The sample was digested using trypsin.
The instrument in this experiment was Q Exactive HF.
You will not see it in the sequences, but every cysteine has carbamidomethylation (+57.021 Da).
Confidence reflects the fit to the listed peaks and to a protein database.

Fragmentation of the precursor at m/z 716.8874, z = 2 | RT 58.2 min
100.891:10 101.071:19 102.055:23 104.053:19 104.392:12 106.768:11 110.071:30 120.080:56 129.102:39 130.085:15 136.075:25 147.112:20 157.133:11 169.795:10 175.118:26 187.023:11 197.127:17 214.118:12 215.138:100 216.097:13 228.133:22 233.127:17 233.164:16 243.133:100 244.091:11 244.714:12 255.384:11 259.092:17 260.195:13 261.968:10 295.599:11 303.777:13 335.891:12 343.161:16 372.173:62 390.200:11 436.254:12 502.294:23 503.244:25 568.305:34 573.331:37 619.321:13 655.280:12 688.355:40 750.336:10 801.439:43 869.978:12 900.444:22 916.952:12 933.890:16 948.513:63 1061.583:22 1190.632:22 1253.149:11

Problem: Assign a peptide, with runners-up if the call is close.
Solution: LEELFLDANQIK
Estimated probability: 0.99
Other possibilities: none

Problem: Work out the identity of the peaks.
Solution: immonium Q 101.071, immonium E 102.055, immonium F 120.080, y1-H2O+ 129.102, y1-NH3+ 130.085, y1+ 147.112, a2+ 215.138, b2+ 243.133, internal-EE 259.092, y2+ 260.195, b3+ 372.173, internal-ELF 390.200, y4+ 502.294, y5+ 573.331, y6+ 688.355, y7+ 801.439, y8+ 948.513, y9+ 1061.583, y10+ 1190.632

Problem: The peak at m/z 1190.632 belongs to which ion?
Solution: m/z 1190.632 is labelled y10+, which refers to the last 10 residues (ELFLDANQIK), charge 1+.

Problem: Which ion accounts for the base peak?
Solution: Identity of m/z 243.133: b2+ - the first 2 residues (LE), charge 1+.

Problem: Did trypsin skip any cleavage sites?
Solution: Zero.

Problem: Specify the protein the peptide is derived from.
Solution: Protein scribble homolog (LOC116293185, A0A6P8HJ82, Actinia tenebrosa), residues 38 to 49.